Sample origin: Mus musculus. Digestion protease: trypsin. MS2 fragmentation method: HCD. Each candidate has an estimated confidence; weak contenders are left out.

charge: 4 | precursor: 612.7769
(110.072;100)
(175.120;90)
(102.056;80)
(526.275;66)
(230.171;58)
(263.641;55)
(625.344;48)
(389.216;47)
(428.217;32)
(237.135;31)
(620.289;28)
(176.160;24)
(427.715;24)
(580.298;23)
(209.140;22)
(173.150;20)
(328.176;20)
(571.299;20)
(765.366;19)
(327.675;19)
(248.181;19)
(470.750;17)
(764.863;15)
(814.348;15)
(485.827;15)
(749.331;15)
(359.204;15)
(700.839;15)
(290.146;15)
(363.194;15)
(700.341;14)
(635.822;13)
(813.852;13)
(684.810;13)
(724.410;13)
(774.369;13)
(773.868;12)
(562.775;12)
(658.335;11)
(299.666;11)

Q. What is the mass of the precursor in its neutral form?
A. 2447.078 Da = 4 × (m/z − 1.00728).

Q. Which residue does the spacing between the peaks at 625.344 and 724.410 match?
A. The residue matching the gap of 99.066 is valine (V), residue mass 99.068.

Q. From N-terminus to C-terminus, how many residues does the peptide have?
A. Residue count: 16.

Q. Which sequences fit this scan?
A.
* (+229.16)-S(+79.97)AK(+229.16)DS(+79.97)DDEEEVVHVDR (99%)

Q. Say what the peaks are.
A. immonium E at 102.056 | immonium H at 110.072 | y1 at 175.120 | int VH-CO at 209.140 | intact tag at 230.171 | int VH at 237.135 | y4++ at 263.641 | y2 at 290.146 | y3 at 389.216 | b4++ at 470.750 | y4 at 526.275 | b6-H3PO4++ at 562.775 | b7-H3PO4++ at 620.289 | y5 at 625.344 | b8-H3PO4++ at 684.810 | y6 at 724.410 | b9-H3PO4++ at 749.331 | b10-H3PO4++ at 813.852 | b10-H3PO4++ isotope at 814.348

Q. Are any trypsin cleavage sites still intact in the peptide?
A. The sequence shows 1: after K3.

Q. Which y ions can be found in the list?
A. y1, y2, y3, y4, y5 and y6.

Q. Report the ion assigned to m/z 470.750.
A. m/z 470.750 represents b4++, namely the first 4 residues (SAKD), charge 2+.

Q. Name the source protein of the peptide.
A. Syntaxin-1B (Stx1b, P61264), residues 10 to 25.